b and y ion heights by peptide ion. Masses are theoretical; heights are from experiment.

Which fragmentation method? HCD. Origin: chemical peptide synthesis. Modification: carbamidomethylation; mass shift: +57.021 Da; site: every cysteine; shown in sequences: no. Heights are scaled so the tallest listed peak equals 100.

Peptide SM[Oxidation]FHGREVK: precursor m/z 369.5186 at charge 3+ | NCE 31
147.11	37	y(1)
235.07	11	b(2)
246.18	17	y(2)
294.68	10	y(5)++
363.21	100	y(6)++
436.74	44	y(7)++
510.26	11	y(8)++
588.35	67	y(5)
725.41	17	y(6)

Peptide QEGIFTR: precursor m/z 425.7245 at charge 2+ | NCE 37
175.12	49	y(1)
258.11	3	b(2)
276.17	29	y(2)
315.13	2	b(3)
423.24	100	y(3)
536.32	9	y(4)
593.34	81	y(5)
722.38	14	y(6)

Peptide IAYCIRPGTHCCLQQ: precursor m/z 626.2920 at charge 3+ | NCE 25
147.08	53	y(1)
185.13	47	b(2)
275.14	7	y(2)
348.19	3	b(3)
508.22	3	b(4)
628.78	6	y(10)++
665.31	7	b(11)++
685.33	7	y(11)++
745.33	31	b(12)++
765.34	25	y(12)++
777.41	11	b(6)
801.87	42	b(13)++
846.87	100	y(13)++
865.90	85	b(14)++
882.39	65	y(14)++
1032.53	5	b(9)
1100.46	7	y(9)

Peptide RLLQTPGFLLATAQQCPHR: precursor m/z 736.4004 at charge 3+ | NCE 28
175.12	43	y(1)
409.23	46	y(3)
448.71	22	y(7)++
457.27	44	b(8)++
499.24	24	y(8)++
511.34	9	b(4)
513.81	75	b(9)++
534.75	20	y(9)++
569.26	39	y(4)
570.35	46	b(10)++
591.30	9	y(10)++
605.87	21	b(11)++
612.38	35	b(5)
656.39	21	b(12)++
697.32	58	y(5)
766.46	26	b(7)
825.38	80	y(6)
896.42	66	y(7)
913.53	74	b(8)
997.46	88	y(8)
1017.04	8	b(18)++
1026.61	100	b(9)
1068.50	79	y(9)
1139.69	33	b(10)
1181.58	29	y(10)

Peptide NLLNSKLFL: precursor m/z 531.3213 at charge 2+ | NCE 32
132.10	25	y(1)
228.13	100	b(2)
279.17	27	y(2)
341.22	47	b(3)
455.26	2	b(4)
520.35	19	y(4)
542.29	4	b(5)
607.38	28	y(5)
670.39	9	b(6)
721.42	52	y(6)
783.47	26	b(7)
834.51	59	y(7)
930.54	8	b(8)
947.59	3	y(8)

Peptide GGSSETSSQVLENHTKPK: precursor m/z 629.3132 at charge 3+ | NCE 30
115.05	8	b(2)
147.11	4	y(1)
202.08	13	b(3)
244.17	39	y(2)
289.11	3	b(4)
372.26	7	y(3)
418.16	4	b(5)
473.31	6	y(4)
483.77	7	y(8)++
597.34	5	y(10)++
610.37	4	y(5)
640.85	24	y(11)++
684.37	50	y(12)++
724.41	7	y(6)
734.89	100	y(13)++
799.41	50	y(14)++
842.93	39	y(15)++
853.45	15	y(7)
886.44	8	y(16)++
966.54	17	y(8)
1065.61	10	y(9)
1280.70	2	y(11)